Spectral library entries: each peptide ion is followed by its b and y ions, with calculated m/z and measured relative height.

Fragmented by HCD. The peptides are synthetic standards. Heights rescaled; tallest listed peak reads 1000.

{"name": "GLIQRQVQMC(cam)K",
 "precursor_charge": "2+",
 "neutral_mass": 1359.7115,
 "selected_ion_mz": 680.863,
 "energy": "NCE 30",
 "mass_to_charge": [147.113, 171.113, 307.143, 438.184, 462.275, 527.795, 539.268, 566.242, 568.357, 595.810, 696.415, 795.484, 923.542, 949.471, 1054.583, 1077.529, 1190.613, 1214.613],
 "intensity": [578, 51, 955, 593, 184, 89, 100, 255, 92, 321, 207, 658, 983, 93, 1000, 336, 72, 422],
 "ion": ["y1", "b2", "y2", "y3", "b8^2", "b9^2", "y8^2", "y4", "b5", "y9^2", "b6", "b7", "b8", "y7", "b9", "y8", "y9", "b10"]}

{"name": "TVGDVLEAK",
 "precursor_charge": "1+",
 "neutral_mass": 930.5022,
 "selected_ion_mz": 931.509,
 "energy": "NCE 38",
 "mass_to_charge": [147.113, 201.123, 218.150, 258.145, 347.193, 373.172, 460.277, 472.240, 559.345, 585.324, 731.393],
 "intensity": [583, 1000, 594, 305, 135, 937, 298, 152, 123, 87, 69],
 "ion": ["y1", "b2", "y2", "b3", "y3", "b4", "y4", "b5", "y5", "b6", "y7"]}

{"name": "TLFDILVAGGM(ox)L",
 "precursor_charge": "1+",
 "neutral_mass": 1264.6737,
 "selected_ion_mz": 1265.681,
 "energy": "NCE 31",
 "mass_to_charge": [215.139, 279.137, 336.159, 362.207, 393.180, 464.217, 477.234, 563.286, 590.318, 676.370, 703.403, 802.471, 873.508, 930.529, 987.551],
 "intensity": [457, 130, 74, 104, 91, 214, 1000, 173, 624, 57, 323, 101, 21, 10, 14],
 "ion": ["b2", "y2", "y3", "b3", "y4", "y5", "b4", "y6", "b5", "y7", "b6", "b7", "b8", "b9", "b10"]}

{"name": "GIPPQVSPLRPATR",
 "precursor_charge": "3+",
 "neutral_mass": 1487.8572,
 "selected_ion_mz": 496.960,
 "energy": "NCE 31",
 "mass_to_charge": [171.113, 175.119, 222.632, 405.751, 444.257, 449.267, 498.801, 562.830, 611.357, 659.883, 996.595],
 "intensity": [28, 50, 6, 20, 47, 62, 153, 269, 1000, 525, 7],
 "ion": ["b2", "y1", "y4^2", "y7^2", "y4", "y8^2", "y9^2", "y10^2", "y11^2", "y12^2", "y9"]}

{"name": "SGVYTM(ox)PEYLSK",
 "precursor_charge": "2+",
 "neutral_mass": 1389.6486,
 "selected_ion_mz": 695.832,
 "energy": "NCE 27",
 "mass_to_charge": [145.061, 147.113, 234.145, 244.129, 347.229, 407.193, 442.215, 492.739, 508.240, 510.292, 574.271, 623.805, 639.335, 652.316, 655.276, 736.388, 752.328, 881.371, 883.423, 984.471, 1044.434, 1147.534, 1157.518, 1246.602],
 "intensity": [30, 42, 164, 474, 97, 82, 64, 83, 59, 109, 325, 35, 14, 5, 71, 1000, 8, 6, 367, 598, 14, 430, 15, 12],
 "ion": ["b2", "y1", "y2", "b3", "y3", "b4", "y7^2", "y8^2", "b5", "y4", "y9^2", "y10^2", "y5", "y11^2", "b6", "y6", "b7", "b8", "y7", "y8", "b9", "y9", "b10", "y10"]}

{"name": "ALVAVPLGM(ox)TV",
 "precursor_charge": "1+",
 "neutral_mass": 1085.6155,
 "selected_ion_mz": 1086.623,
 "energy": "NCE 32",
 "mass_to_charge": [185.128, 219.134, 284.197, 355.234, 366.169, 423.191, 454.302, 536.275, 633.328, 664.439, 721.461, 732.396, 803.433, 868.496],
 "intensity": [38, 25, 217, 389, 25, 35, 66, 23, 1000, 5, 9, 77, 5, 7],
 "ion": ["b2", "y2", "b3", "b4", "y3", "y4", "b5", "y5", "y6", "b7", "b8", "y7", "y8", "b9"]}

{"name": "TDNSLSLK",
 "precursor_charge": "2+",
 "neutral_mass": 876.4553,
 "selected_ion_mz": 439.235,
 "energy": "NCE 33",
 "mass_to_charge": [147.113, 217.082, 260.197, 347.229, 460.313, 547.345, 661.388, 776.415],
 "intensity": [952, 652, 528, 561, 216, 590, 1000, 908],
 "ion": ["y1", "b2", "y2", "y3", "y4", "y5", "y6", "y7"]}

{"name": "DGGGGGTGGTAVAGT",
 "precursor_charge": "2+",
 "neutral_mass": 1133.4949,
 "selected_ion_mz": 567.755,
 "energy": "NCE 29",
 "mass_to_charge": [120.066, 173.056, 177.087, 230.077, 248.124, 287.099, 344.120, 347.193, 401.142, 502.189, 717.280, 788.317, 887.385, 958.422, 1015.444],
 "intensity": [1000, 277, 910, 389, 273, 333, 216, 83, 138, 177, 92, 604, 467, 149, 78],
 "ion": ["y1", "b2", "y2", "b3", "y3", "b4", "b5", "y4", "b6", "b7", "b10", "b11", "b12", "b13", "b14"]}

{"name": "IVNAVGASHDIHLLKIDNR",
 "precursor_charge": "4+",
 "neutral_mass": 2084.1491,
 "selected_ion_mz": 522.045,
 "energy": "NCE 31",
 "mass_to_charge": [175.119, 213.160, 289.162, 327.203, 398.240, 425.233, 487.604, 504.801, 511.283, 517.273, 530.290, 561.330, 561.343, 563.313, 586.992, 618.857, 625.006, 645.368, 658.029, 687.386, 730.902, 758.452, 766.421, 794.931, 844.466, 849.458, 879.984, 1008.595],
 "intensity": [91, 216, 430, 59, 39, 45, 51, 52, 90, 216, 430, 118, 118, 445, 274, 112, 646, 191, 80, 148, 214, 121, 130, 1000, 423, 78, 105, 57],
 "ion": ["y1", "b2", "y2", "b3", "b4", "b9^2", "y12^3", "y8^2", "y13^3", "y4", "y14^3", "b16^3", "y9^2", "y15^3", "y16^3", "y10^2", "y17^3", "y5", "y18^3", "y11^2", "y12^2", "y6", "y13^2", "y14^2", "y15^2", "b9", "y16^2", "y8"]}